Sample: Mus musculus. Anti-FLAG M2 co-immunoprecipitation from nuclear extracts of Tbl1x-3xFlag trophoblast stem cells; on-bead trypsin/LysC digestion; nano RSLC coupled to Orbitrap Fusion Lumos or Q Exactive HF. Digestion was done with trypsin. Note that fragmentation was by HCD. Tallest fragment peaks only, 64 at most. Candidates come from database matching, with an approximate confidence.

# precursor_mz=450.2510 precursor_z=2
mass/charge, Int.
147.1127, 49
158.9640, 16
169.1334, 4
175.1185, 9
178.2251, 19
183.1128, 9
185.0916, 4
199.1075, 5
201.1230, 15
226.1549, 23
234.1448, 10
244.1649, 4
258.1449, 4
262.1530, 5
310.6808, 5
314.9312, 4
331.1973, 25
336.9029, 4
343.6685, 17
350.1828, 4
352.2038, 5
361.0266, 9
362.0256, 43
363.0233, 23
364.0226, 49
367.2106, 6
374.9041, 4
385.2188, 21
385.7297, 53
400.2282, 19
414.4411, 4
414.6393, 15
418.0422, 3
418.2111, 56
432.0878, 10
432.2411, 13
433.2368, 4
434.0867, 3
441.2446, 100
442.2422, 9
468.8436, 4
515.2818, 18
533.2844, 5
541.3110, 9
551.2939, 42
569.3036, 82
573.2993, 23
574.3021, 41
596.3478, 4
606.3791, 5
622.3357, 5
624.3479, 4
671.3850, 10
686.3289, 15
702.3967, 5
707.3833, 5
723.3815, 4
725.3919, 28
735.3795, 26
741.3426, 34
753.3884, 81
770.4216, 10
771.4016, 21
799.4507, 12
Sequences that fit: {"EVRPSPSK": "99%"}
Modifications: none
Calculated monoisotopic mass: 898.4872 Da
Precursor error: +0.2 ppm
Share of listed intensity explained: 50%
Cleavages seen: 6 of 7
Precursor neutral mass: 898.487 Da
Annotation: 147.11 y1 | 234.14 y2 | 331.20 y3 | 515.28 y5 | 258.14 y5++ | 671.39 y6 | 385.73 y7++ | 385.22 b3 | 569.30 b5 | 753.39 b7 | 367.21 b3-H2O | 551.29 b5-H2O | 735.38 b7-H2O | 201.12 a2 | 541.31 a5 | 725.39 a7 | 441.24 parent-H2O++ | 185.09 int(PS)